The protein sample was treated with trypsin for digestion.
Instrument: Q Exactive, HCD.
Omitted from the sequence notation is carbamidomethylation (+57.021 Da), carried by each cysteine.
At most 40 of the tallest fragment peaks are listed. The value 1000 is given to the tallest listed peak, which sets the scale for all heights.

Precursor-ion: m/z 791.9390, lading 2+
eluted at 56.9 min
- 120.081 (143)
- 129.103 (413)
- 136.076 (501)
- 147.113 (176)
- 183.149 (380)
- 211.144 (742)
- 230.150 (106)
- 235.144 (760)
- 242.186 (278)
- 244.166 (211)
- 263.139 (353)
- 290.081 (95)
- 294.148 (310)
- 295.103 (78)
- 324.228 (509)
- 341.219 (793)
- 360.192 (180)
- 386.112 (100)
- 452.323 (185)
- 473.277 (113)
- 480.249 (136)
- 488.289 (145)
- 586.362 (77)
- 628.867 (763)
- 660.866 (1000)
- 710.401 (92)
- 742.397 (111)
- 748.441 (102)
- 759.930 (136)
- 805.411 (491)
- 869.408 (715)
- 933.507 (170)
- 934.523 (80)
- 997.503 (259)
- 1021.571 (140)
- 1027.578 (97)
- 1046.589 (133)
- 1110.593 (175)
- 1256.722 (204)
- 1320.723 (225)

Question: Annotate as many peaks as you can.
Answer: 129.103 y1-H2O+, 136.076 Imm-Y, 147.113 y1+, 183.149 internal PL-CO, 211.144 internal PL, 230.150 y2-CH4SO+, 235.144 a2+, 242.186 internal LK, 263.139 b2+, 294.148 y2+, 324.228 internal PLL, 360.192 b3+, 452.323 internal PLLK, 473.277 b4+, 480.249 y4+, 586.362 b5+, 628.867 y11-CH4SO++, 660.866 y11++, 710.401 y12-CH4SO++, 742.397 y12++, 759.930 parent-CH4SO++, 805.411 y7-CH4SO+, 869.408 y7+, 933.507 y8-CH4SO+, 997.503 y8+, 1046.589 y9-CH4SO+, 1110.593 y9+, 1256.722 y11-CH4SO+, 1320.723 y11+

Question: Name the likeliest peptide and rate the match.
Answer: VYPLLKPYESVM(ox)K [0.99]

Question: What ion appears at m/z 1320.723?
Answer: The ion observed at m/z 1320.723 is y11+. It represents the last 11 residues (PLLKPYESVMK), charge 1+.

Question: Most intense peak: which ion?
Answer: The ion y11++ accounts for m/z 660.866: the last 11 residues (PLLKPYESVMK), charge 2+.

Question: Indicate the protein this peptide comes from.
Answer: Adenylosuccinate lyase (ADSL, P30566), residues 465 to 477.